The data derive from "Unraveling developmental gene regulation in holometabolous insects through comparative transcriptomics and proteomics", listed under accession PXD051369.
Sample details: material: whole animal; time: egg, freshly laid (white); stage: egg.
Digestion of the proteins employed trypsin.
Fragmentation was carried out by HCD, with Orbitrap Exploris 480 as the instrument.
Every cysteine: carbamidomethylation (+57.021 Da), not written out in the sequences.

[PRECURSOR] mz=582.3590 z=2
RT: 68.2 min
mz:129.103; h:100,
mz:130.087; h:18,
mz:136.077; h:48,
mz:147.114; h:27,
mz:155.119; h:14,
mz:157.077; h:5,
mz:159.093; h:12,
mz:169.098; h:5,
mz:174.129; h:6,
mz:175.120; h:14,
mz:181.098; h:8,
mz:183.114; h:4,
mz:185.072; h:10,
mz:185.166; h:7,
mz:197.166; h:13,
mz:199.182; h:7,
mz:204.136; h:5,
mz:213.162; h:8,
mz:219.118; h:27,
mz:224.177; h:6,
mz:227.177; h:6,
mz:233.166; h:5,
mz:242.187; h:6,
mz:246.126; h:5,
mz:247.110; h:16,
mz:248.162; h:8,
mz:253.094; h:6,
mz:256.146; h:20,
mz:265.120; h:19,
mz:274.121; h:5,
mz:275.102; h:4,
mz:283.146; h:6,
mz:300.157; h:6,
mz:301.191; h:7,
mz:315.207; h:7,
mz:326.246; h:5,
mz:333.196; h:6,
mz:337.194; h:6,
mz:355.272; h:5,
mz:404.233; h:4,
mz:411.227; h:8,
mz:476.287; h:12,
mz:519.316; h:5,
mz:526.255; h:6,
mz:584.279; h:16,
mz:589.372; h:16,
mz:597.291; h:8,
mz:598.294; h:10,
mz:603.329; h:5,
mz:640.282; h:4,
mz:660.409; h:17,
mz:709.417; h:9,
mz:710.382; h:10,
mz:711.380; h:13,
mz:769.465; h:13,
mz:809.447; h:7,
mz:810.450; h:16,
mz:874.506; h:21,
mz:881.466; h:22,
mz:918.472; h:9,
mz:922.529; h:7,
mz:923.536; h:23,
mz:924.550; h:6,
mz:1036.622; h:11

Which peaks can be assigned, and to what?
ion	m/z
y1	147.114
y2	248.162
y3	411.227
y4	526.255
y5	597.291
y6	710.382
y7	809.447
y8	922.529
b2	242.187
b3	355.272
y1-H2O	129.103
y1-NH3	130.087
b2-H2O	224.177
internal-IAD	300.157
internal-LIV	326.246
immonium Y	136.077

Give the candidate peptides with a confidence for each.
KLIVIADYTK - 99%

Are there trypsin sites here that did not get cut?
The number of missed sites is 1: after K1.